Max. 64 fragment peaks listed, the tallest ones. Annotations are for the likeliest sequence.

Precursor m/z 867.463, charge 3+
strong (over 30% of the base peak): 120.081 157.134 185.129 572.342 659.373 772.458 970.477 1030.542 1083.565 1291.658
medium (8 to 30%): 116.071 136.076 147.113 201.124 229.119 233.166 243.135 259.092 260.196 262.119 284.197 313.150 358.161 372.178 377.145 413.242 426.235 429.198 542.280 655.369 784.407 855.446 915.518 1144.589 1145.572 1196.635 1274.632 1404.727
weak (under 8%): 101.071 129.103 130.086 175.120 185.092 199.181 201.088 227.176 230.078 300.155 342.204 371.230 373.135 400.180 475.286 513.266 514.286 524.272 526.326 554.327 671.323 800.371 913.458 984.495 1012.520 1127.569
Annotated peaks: 101.071 is imm Q, 120.081 is imm F, 129.103 is y1-H2O, 130.086 is y1-NH3, 147.113 is y1, 157.134 is a2, 185.092 is int SP, 185.129 is b2, 199.181 is int LL-CO, 201.088 is int EA, 201.124 is int LS, 227.176 is int LL, 229.119 is int VE, 230.078 is int ND, 243.135 is int EL, 259.092 is int EE, 260.196 is y2, 262.119 is int FN, 284.197 is b3, 300.155 is int ADL, 313.150 is int PSQ, 342.204 is int LVE, 358.161 is int VEE, 371.230 is y3-NH3, 372.178 is int EEL, 373.135 is int NDE[Methyl], 377.145 is int FND, 400.180 is int SPSQ, 413.242 is b4, 426.235 is int PSQL, 429.198 is int LEAD, 475.286 is y4, 514.286 is a5, 524.272 is b5-H2O, 542.280 is b5, 554.327 is y5-H2O, 572.342 is y5, 655.369 is b6, 659.373 is y6, 772.458 is y7, 784.407 is b7, 855.446 is b8, 915.518 is y8, 970.477 is b9, 1012.520 is y9-H2O, 1030.542 is y9, 1083.565 is b10, 1127.569 is y10-NH3, 1144.589 is y10, 1196.635 is b11, 1274.632 is y11-NH3, 1291.658 is y11, 1404.727 is y12
Possible sequences:
1. ALVEELEADLLIFNDE[Methyl]LSPSQLK (0.90)
Modifications: methylation on E16
Elemental formula: C117H190N26O40
Bonds covered: 20 of 22
Precursor neutral mass: 2599.367 Da

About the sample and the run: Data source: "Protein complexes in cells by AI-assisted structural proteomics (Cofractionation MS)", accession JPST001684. Source species: Bacillus subtilis subsp. subtilis str. 168. Sample details: strain: 168. Peptides were generated by digestion with trypsin. Data acquired on Q Exactive.